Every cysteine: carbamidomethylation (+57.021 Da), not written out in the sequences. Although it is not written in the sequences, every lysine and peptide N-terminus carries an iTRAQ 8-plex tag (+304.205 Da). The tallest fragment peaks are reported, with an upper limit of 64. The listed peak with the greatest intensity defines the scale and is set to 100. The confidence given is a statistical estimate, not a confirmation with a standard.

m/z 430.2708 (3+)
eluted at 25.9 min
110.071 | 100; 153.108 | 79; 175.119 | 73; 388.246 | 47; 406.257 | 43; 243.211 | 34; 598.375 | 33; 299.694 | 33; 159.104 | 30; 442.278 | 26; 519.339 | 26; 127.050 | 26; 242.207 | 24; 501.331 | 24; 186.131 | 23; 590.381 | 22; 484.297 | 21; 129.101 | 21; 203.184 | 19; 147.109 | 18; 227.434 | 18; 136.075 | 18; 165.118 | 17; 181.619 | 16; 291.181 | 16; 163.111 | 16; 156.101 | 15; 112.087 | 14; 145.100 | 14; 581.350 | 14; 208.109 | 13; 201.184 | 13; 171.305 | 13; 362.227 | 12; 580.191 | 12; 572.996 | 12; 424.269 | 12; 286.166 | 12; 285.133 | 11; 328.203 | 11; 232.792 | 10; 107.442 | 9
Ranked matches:
* TLATPAVRR 0.98
Chemical formula: C49[13C]7H101N18[15N]O15; Calculated mass: 1287.7930 Da; Intensity explained: 35%; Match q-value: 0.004; Order taken from the database: A6-R8
Fragment matches:
y1 +R	175.119
y4 +AVR	501.331
y5 +P	598.375
y5^2	299.694
y8^2 +LAT	442.278
b1 +T	406.257
b2 +L	519.339
b3 +A	590.381
y4-NH3	484.297
y5-NH3	581.350
y5-NH3^2	291.181
precursor-H2O^3	424.269
Imm-R-NH3	112.087

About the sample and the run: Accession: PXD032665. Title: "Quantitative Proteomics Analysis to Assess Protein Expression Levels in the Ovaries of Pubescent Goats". Sample species: Capra hircus. The sample: strain: Anhui white goat; material: ovary; itraq mix: prepubertal and pubertal ovaries. Digestion enzyme: trypsin. MS used: Q Exactive HF.